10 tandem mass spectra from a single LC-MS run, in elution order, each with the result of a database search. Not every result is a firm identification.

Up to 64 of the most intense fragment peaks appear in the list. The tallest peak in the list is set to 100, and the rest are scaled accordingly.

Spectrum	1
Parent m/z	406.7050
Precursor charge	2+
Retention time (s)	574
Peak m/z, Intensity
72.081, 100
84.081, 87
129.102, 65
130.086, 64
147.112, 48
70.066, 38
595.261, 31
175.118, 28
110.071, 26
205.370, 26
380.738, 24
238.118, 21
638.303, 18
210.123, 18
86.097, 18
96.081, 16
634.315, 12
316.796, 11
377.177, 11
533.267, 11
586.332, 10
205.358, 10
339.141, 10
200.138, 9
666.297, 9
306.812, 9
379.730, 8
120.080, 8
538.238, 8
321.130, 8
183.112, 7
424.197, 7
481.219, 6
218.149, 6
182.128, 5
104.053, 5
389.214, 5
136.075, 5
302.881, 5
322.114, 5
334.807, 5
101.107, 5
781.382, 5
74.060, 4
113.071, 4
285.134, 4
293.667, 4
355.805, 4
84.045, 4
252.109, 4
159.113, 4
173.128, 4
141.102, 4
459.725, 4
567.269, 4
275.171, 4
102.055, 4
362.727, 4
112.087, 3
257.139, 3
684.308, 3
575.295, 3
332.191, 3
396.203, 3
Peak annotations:
147.11: y(1) +K
218.15: y(2) +A
275.17: y(3) +G
332.19: y(4) +G
389.21: y(5) +G
575.30: y(6) +W
238.12: b(2) +[Delta:H(2)C(2)]-PN
424.20: b(3) +W
481.22: b(4) +G
538.24: b(5) +G
595.26: b(6) +G
666.30: b(7) +A
129.10: y(1)-H2O
130.09: y(1)-NH3
200.14: y(2)-H2O
96.08: a(1)
210.12: a(2)
396.20: a(3)
567.27: a(6)
638.30: a(7)
70.07: Imm-P
84.08: Imm-K-NH3
101.11: Imm-K
Top candidate: [Delta:H(2)C(2)]-PNWGGGAK
Probability correct: 90%
Not ruled out: none
Species: Mus musculus
Observed mass: 811.395 Da

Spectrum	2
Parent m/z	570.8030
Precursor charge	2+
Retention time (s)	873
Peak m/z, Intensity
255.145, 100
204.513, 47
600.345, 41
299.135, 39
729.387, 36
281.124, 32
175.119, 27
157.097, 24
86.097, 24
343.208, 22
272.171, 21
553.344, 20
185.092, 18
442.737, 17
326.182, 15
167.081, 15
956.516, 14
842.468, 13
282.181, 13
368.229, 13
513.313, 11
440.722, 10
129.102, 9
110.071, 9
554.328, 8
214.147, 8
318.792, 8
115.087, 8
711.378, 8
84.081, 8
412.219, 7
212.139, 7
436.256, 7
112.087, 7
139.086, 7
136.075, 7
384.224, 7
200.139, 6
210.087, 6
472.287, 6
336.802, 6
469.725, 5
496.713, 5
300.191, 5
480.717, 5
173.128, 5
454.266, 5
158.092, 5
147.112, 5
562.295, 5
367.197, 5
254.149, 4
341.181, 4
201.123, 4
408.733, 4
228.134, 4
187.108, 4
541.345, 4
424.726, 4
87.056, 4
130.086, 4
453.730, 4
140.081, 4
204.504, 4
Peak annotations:
175.12: y(1) +R
343.21: y(3) +PA
513.31: y(5) +GI
600.35: y(6) +S
729.39: y(7) +E
842.47: y(8) +L
956.52: y(9) +N
185.09: b(2) +[Delta:H(2)C(2)]-AS
299.14: b(3) +N
412.22: b(4) +L
158.09: y(1)-NH3
326.18: y(3)-NH3
711.38: y(7)-H2O
167.08: b(2)-H2O
281.12: b(3)-H2O
157.10: a(2)
384.22: a(4)
562.30: precursor-NH3++
200.14: NL-CO internal
228.13: NL internal
282.18: IPA internal
86.10: Imm-L/I
87.06: Imm-N
112.09: Imm-R-NH3
Top candidate: [Delta:H(2)C(2)]-ASNLESGIPAR
Probability correct: 85%
Not ruled out: none
Observed mass: 1139.591 Da

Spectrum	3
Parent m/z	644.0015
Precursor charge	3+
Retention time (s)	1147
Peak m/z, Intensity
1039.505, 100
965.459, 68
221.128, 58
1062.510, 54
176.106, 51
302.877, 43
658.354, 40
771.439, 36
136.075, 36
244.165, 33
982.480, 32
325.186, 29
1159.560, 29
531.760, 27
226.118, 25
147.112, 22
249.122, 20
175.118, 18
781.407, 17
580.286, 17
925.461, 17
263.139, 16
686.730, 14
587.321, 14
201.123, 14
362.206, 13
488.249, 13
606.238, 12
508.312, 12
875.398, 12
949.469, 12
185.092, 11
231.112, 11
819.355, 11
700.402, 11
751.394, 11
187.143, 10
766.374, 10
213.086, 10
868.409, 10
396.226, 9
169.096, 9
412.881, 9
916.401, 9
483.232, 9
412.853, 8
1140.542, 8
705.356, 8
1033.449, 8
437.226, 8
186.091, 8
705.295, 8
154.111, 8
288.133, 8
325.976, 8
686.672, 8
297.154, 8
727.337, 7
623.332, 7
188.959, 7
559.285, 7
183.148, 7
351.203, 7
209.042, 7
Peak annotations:
147.11: y(1) +K
868.41: y(7)
965.46: y(8) +P
483.23: y(8)++
1062.51: y(9) +P
531.76: y(9)++
1159.56: y(10) +P
580.29: y(10)++
169.10: b(2) +AP
297.15: b(3) +Q
396.23: b(4) +V
559.29: b(5) +Y
658.35: b(6) +V
771.44: b(7) +L
325.19: PQV internal
362.21: VYV internal
488.25: PQVY internal
587.32: PQVYV internal
700.40: PQVYVL internal
136.08: Imm-Y
Top candidate: APQVYVLPPPAEEM[Dioxidation]TKK
Probability correct: 75%
Not ruled out: none
Observed mass: 1928.983 Da

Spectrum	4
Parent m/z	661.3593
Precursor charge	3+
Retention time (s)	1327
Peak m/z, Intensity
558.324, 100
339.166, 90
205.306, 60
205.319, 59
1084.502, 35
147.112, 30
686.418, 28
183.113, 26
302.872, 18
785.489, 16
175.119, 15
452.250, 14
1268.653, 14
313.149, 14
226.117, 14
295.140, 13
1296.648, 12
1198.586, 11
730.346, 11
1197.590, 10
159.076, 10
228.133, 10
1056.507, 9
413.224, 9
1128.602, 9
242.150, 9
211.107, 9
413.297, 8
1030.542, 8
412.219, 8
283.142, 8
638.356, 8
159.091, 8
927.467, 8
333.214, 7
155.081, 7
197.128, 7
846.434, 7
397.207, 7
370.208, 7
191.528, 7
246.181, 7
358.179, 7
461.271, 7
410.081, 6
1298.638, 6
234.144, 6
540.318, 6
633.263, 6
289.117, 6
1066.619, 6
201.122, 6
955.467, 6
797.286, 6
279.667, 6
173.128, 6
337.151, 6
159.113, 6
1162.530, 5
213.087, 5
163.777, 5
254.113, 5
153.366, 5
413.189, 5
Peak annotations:
147.11: y(1) +K
246.18: y(2) +V
333.21: y(3) +S
461.27: y(5) +GA
558.32: y(6) +P
279.67: y(6)++
686.42: y(7) +K
785.49: y(8) +V
955.47: b(9)
1084.50: b(10) +E
1197.59: b(11) +L
1296.65: b(12) +V
540.32: y(6)-H2O
1268.65: a(12)
226.12: PGA internal
313.15: PGAS internal
370.21: QLQ internal
412.22: PGASV internal
1198.59: b(11) 13C
Top candidate: [Formyl]-DVQLQQSGAELVKPGASVK
Probability correct: 60%
Not ruled out: none
Observed mass: 1981.056 Da

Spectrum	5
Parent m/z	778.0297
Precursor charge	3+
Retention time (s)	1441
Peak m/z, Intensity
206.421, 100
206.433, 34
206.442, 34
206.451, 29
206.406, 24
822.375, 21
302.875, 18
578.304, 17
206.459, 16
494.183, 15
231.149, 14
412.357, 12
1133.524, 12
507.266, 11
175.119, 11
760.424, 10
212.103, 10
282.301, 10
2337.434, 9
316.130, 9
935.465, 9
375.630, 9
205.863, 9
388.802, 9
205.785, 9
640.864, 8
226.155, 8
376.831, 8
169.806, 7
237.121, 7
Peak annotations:
175.12: y(1) +R
507.27: y(4) +GFQ
578.30: y(5) +A
822.38: y(7) +ED
935.47: y(8) +I
1133.52: y(10)-CH4SO
Top candidate: KFPNQEDFKDM[Oxidation]IEDAGFQR with an M+1 precursor
Probability correct: 70%
Not ruled out: KFP[Oxidation]NQEDFKDMIEDAGFQR with an M+1 precursor, 20%
Positional isomers that this scan does not fully resolve.
Species: Mus musculus
Observed mass: 2331.067 Da (M+1 peak)

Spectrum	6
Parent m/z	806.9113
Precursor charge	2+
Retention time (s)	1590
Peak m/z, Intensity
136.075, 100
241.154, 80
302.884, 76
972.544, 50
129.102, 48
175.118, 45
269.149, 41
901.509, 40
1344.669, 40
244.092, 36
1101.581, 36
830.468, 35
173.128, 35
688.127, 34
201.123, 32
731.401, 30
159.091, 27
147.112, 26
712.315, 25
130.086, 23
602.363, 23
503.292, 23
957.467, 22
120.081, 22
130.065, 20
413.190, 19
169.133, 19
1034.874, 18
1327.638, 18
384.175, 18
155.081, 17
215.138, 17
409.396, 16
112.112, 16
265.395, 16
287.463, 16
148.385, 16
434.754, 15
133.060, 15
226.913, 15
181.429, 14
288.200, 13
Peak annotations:
175.12: y(1) +R
288.20: y(2) +L
503.29: y(4) +SQ
602.36: y(5) +V
731.40: y(6) +E
830.47: y(7) +V
901.51: y(8) +A
972.54: y(9) +A
1101.58: y(10) +E
1344.67: y(12) +DQ
269.15: b(2) +[Delta:H(2)C(2)]-EI
384.18: b(3) +D
712.32: b(6) +QEA
1327.64: y(12)-NH3
241.15: a(2)
244.09: DQ internal
Top candidate: [Delta:H(2)C(2)]-EIDQEAAVEVSQLR
Probability correct: 90%
Not ruled out: none
Species: Mus musculus
Observed mass: 1611.808 Da

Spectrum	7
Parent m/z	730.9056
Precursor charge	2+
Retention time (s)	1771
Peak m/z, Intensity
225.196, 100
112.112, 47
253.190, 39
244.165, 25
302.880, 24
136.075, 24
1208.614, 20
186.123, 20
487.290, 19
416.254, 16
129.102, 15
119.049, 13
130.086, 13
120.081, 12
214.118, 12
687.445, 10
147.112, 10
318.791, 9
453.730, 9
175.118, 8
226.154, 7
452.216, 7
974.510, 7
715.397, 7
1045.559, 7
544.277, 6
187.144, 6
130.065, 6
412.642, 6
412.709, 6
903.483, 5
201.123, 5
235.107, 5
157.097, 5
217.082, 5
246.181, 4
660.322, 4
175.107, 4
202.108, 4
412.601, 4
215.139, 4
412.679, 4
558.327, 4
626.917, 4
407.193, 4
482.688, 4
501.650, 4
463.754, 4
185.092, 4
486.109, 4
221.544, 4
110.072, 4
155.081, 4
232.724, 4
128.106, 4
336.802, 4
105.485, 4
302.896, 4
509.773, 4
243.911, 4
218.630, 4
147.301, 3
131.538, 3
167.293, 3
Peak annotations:
147.11: y(1) +K
244.17: y(2) +P
715.40: y(7)
903.48: y(9) +ST
1045.56: y(11) +AA
1208.61: y(12) +Y
253.19: b(2) +[Delta:H(2)C(2)]-LI
416.25: b(3) +Y
487.29: b(4) +A
558.33: b(5) +A
974.51: b(9)
129.10: y(1)-H2O
130.09: y(1)-NH3
226.15: y(2)-H2O
112.11: a(1)
225.20: a(2)
157.10: GV internal
187.14: TL-CO internal
215.14: TL internal
235.11: YA internal
136.08: Imm-Y
Top candidate: [Delta:H(2)C(2)]-LIYAASTLDSGVPK
Probability correct: 85%
Not ruled out: none
Species: Mus musculus
Observed mass: 1459.797 Da

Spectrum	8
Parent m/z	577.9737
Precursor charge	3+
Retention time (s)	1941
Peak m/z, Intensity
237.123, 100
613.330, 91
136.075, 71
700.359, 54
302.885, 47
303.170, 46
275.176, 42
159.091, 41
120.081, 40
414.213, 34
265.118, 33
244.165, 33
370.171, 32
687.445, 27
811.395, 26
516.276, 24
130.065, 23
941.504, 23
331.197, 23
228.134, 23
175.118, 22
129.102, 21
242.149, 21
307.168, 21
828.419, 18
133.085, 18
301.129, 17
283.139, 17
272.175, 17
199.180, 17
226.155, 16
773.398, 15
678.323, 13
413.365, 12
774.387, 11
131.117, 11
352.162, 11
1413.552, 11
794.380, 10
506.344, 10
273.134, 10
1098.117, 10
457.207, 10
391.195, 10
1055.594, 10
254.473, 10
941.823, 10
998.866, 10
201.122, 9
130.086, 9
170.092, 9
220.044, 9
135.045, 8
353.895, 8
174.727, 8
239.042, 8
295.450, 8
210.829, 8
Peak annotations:
244.17: y(2) +PK
331.20: y(3) +S
516.28: y(5) +GQ
613.33: y(6) +P
307.17: y(6)++
700.36: y(7) +S
828.42: y(8) +Q
941.50: y(9) +L
265.12: b(2) +TY
678.32: b(5) +LNW
129.10: y(1)-H2O
130.09: y(1)-NH3
226.16: y(2)-H2O
811.40: y(8)-NH3
773.40: b(6)-H2O
774.39: b(6)-NH3
237.12: a(2)
228.13: LN internal
242.15: LQ internal
273.13: NW-CO internal
283.14: PGQ internal
301.13: NW internal
370.17: QSPG internal
391.20: YLN internal
414.21: LNW internal
136.08: Imm-Y
159.09: Imm-W
Top candidate: TYLNWLLQSPGQSPK
Probability correct: 75%
Not ruled out: none
Observed mass: 1730.899 Da

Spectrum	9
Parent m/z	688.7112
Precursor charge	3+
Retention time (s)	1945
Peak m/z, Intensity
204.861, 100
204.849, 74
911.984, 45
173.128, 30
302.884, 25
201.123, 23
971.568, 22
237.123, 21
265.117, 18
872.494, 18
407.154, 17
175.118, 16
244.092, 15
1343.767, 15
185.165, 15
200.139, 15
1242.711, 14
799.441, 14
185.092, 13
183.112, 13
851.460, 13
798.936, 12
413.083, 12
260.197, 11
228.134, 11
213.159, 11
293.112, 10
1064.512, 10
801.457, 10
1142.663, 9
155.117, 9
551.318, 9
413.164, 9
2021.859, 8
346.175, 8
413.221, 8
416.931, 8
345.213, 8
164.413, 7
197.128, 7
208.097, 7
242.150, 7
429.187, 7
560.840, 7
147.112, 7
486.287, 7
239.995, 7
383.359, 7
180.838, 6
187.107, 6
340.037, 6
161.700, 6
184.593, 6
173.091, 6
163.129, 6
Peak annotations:
260.20: y(2) +KL
551.32: y(5) +SGF
801.46: y(7) +IH
872.49: y(8) +A
971.57: y(9) +V
486.29: y(9)++
1242.71: y(12) +TGI
1343.77: y(13) +T
201.12: b(2) +VT
183.11: b(2)-H2O
346.18: b(3)-H2O
173.13: a(2)
407.15: YEN internal
429.19: HSGF internal
Top candidate: VTYENLTTGIVAIHSGFKL with an M+1 precursor
Probability correct: 90%
Not ruled out: none
Elemental formula: C95H151N23O28
Species: Mus musculus
Observed mass: 2063.112 Da (M+1 peak)

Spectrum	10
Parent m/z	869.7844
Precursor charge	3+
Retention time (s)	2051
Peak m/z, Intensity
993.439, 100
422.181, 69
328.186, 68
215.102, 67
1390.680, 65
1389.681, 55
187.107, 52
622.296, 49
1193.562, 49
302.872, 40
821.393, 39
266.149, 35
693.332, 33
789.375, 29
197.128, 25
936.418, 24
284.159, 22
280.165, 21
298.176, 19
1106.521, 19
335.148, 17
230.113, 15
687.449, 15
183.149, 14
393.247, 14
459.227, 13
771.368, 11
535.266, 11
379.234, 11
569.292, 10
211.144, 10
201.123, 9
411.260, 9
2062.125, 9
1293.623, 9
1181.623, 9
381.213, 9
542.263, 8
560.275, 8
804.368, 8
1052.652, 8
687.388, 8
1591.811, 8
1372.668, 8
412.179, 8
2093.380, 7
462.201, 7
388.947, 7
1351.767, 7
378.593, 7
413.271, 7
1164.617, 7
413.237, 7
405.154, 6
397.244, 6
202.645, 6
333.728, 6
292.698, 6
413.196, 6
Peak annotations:
335.15: y(2) +C[Carbamidomethyl]R
422.18: y(3) +S
535.27: y(4) +I
622.30: y(5) +S
693.33: y(6) +A
821.39: y(7) +Q
936.42: y(8) +D
993.44: y(9) +G
1106.52: y(10) +L
1193.56: y(11) +S
1389.68: y(13) +PV
328.19: b(3) +DIV
459.23: b(4) +M
560.28: b(5) +T
789.38: b(7) +QT
405.15: y(3)-NH3
804.37: y(7)-NH3
542.26: b(5)-H2O
771.37: b(7)-H2O
201.12: a(2)
183.15: LP-CO internal
187.11: VS internal
197.13: PV internal
211.14: LP internal
215.10: TP[Oxidation] internal
230.11: TQ internal
266.15: PVS-H2O internal
280.17: SLP-H2O internal
284.16: PVS internal
298.18: SLP internal
397.24: SLPV internal
411.26: LSLP internal
462.20: MTQT internal
569.29: PVSLGD internal
1390.68: y(13) 13C
Top candidate: DIVMTQTP[Oxidation]LSLPVSLGDQASISC[Carbamidomethyl]R with an M+3 precursor
Probability correct: 80%
Not ruled out: DIVMTQTPLSLP[Oxidation]VSLGDQASISC[Carbamidomethyl]R with an M+3 precursor, 10%
Positional isomers that this scan does not fully resolve.
Species: Mus musculus
Observed mass: 2606.331 Da (M+3 peak)

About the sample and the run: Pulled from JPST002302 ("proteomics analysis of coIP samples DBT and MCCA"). The analysed material came from Mus musculus. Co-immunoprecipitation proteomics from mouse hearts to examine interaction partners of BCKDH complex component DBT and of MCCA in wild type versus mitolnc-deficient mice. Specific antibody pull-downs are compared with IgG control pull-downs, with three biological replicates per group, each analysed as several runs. Experimental condition: genotype: wild type; treatment: IgG control pull-down. Proteolytic enzyme: trypsin. The spectra come from Q Exactive, and fragmentation was by HCD.